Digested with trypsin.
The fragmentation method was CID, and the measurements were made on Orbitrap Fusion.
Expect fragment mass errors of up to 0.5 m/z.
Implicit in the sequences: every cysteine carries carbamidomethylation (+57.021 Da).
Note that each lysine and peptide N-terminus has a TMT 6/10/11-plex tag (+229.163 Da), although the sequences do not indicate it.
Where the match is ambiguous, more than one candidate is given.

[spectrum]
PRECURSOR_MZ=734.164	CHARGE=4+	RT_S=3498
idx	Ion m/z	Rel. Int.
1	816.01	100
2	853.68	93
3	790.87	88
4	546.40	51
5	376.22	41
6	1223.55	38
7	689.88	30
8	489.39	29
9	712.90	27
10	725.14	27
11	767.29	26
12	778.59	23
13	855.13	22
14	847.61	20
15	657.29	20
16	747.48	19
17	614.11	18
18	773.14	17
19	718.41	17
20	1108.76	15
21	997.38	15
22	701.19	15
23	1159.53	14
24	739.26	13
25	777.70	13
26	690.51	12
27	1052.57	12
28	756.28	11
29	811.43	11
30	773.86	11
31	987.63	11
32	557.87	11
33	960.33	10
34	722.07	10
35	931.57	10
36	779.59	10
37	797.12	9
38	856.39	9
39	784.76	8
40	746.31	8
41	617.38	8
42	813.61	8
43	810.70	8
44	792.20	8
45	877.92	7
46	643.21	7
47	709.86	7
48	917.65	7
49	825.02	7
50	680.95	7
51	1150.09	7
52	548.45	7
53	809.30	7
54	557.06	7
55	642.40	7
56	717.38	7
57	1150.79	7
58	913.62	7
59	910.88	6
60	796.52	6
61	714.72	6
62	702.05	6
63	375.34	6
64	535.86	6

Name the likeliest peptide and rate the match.
INEGIGQGDLSELPELHALTAGLK
Reliability: 99%

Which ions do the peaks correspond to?
y1 at 376.22; y2 at 489.39; y3 at 546.40; y4 at 617.38; b4 at 643.21; y11 2+ at 689.88; b12-H2O 2+ at 712.90; y5 at 718.41; b12 2+ at 722.07; y12 2+ at 746.31; b5 at 756.28; b13 2+ at 778.59; b6-NH3 at 796.52; y13 2+ at 811.43; y15 2+ at 910.88; y17 2+ at 997.38; b19 2+ at 1108.76; b20-H2O 2+ at 1150.09; b20 2+ at 1159.53; b22 2+ at 1223.55

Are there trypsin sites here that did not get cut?
There are none.